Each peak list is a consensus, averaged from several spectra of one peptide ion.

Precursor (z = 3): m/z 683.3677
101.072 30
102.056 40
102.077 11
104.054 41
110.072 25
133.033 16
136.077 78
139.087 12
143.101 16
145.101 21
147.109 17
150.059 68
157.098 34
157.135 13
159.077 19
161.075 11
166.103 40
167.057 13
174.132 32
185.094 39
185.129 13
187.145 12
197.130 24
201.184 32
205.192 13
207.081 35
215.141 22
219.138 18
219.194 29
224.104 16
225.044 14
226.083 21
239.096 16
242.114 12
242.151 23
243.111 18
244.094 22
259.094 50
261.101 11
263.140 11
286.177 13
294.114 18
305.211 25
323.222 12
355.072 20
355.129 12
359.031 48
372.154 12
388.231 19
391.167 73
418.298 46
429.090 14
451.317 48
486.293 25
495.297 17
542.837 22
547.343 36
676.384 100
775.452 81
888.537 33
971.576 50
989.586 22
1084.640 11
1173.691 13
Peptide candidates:
1. [+304.2054]-IEEVLTLALQNEPSGM [99%]
Calculated mass: 2047.0814 Da; Share of listed intensity explained: 43%; Bond coverage: 10 of 15; Taxon: Escherichia coli
Fragment assignments:
imm(Q) 101.072
imm(E) 102.056
imm(M) 104.054
y1 150.059
y2 207.081
int PSG-18 224.104
int PSG 242.114
int TLA 286.177
y3 294.114
cleaved tag 305.211
int QNE 372.154
y4 391.167
b1 418.298
b2 547.343
b3 676.384
b4 775.452
b5 888.537
b6-18 971.576
b6 989.586

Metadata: Taxonomy: Escherichia coli. The technique used to fragment the peptides was HCD.